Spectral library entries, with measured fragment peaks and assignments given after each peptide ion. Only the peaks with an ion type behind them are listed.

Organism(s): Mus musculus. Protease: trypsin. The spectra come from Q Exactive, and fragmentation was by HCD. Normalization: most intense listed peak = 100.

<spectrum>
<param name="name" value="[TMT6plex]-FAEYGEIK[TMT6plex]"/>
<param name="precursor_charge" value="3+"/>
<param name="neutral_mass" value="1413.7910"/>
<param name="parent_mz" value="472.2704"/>
<m_z>102.0551 120.0806 136.0754 159.0760 187.0709 221.0917 230.1697 245.1835 349.2430 359.2480 376.2748 377.2376 420.2796 448.2747 489.3586 549.3221 577.3169 600.3918 618.4012 657.4131 675.4216 712.3839 740.3799 797.4014 898.4490 926.4438</m_z>
<height>26.0 3.7 100.0 5.0 10.2 3.2 40.6 2.0 8.5 3.4 97.2 23.4 7.8 28.7 40.5 17.4 67.4 3.1 5.6 2.7 9.5 5.9 10.3 16.7 6.5 6.9</height>
<annotation>"immonium E" "immonium F" "immonium Y" "internal-GE-28" "internal-GE" "internal-YG" "intact tag" "y2^2+" "a1" "y1-17" "y1" "b1" "a2" "b2" "y2" "a3" "b3" "y3-18" "y3" "y4-18" "y4" "a4" "b4" "b5" "a6" "b6"</annotation>
</spectrum>
Conf.: near certain